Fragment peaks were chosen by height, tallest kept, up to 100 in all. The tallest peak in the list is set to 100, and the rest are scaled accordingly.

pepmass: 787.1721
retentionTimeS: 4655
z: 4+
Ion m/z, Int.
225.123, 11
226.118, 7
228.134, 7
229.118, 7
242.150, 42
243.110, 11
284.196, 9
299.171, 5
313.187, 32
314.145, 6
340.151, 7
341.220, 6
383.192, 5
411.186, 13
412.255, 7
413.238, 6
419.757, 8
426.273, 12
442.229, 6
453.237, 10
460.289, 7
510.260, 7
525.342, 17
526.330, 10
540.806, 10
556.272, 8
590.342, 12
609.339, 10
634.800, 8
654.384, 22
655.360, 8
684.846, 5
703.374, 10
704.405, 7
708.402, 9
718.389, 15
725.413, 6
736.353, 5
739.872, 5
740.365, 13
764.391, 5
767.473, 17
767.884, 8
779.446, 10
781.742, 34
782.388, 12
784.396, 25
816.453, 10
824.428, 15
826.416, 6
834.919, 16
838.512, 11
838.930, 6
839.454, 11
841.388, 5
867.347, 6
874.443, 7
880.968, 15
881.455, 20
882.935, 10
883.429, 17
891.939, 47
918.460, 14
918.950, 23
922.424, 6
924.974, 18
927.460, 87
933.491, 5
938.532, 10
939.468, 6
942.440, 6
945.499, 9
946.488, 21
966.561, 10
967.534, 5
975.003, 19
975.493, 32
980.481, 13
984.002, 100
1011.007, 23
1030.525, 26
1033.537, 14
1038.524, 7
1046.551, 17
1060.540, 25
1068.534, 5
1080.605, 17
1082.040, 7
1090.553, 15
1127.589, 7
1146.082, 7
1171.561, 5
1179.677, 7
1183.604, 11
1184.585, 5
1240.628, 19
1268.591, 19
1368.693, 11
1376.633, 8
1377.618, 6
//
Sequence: LQALVELAQNVLANTAQQGHTEINETLAR - 99%
Modifications: none; Calculated mass: 3144.6527 Da; Precursor error: +2.1 ppm; Organism: Psylliodes chrysocephalus; Order taken from the database: L1-Q2, A16-Q17, N24-E25, T26-R29
Explained peaks: 984.002 -> y18 2+, 927.460 -> y17 2+, 891.939 -> y16 2+, 242.150 -> b2, 975.493 -> y18-NH3 2+, 313.187 -> b3, 784.396 -> y14 2+, 918.950 -> y17-NH3 2+, 654.384 -> b6, 1240.628 -> y11, 975.003 -> y18-H2O 2+, 1080.605 -> b10, 1046.551 -> y9, 883.429 -> y16-NH3 2+, 525.342 -> b5, 767.473 -> b7, 834.919 -> y15 2+, 1090.553 -> y20 2+, 1033.537 -> y19 2+, 918.460 -> y17-H2O 2+, 740.365 -> y13-NH3 2+, 426.273 -> b4, 1183.604 -> y10, 225.123 -> b2-NH3, 838.512 -> b8, 243.110 -> internal-QN, 1368.693 -> y12, 882.935 -> y16-H2O 2+, 703.374 -> y6, 816.453 -> y7, 966.561 -> b9, 945.499 -> y8, 284.196 -> internal-ALV, 412.255 -> internal-QALV, 1179.677 -> b11, 229.118 -> internal-VE, 460.289 -> y4, 1082.040 -> y20-NH3 2+, 228.134 -> internal-IN, 1146.082 -> y21-NH3 2+, 874.443 -> y24 3+, 826.416 -> y15-NH3 2+, 314.145 -> internal-AQN, 442.229 -> internal-ELAQ, 413.238 -> internal-ALVE, 684.846 -> y12 2+, 739.872 -> y13-H2O 2+, 299.171 -> internal-LAN

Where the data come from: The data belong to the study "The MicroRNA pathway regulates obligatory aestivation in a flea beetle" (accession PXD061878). Sample source (organism): Psylliodes chrysocephalus. Protease for the digest: trypsin. Peptides were fragmented with HCD and the spectra were recorded on Q Exactive.